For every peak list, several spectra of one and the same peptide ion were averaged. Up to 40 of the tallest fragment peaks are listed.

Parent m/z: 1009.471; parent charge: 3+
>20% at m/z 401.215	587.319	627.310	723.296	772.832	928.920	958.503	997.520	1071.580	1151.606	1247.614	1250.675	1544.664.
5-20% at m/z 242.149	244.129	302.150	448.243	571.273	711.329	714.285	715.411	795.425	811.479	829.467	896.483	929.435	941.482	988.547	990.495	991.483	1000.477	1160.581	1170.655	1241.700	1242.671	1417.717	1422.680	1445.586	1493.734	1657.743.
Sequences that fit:
* YFDEANGALYPF(deam)GYGLSYTTFTVSDVK | 0.90
Mods: deamidation on F12
Monoisotopic mass: 3025.3909 Da
Intensity explained: 14%
From protein: Periplasmic beta-glucosidase (bglX, P33363)
Protein positions: 631-657
Order taken from the database: Y1-Y14, G15-L16, F21-V23, S24-K27
Ions assigned: 448.24: y4 | 795.43: y7 | 896.48: y8 | 997.52: y9 | 1160.58: y10 | 1247.61: y11 | 1417.72: y13

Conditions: Species sampled: Escherichia coli. Precursors were fragmented using HCD.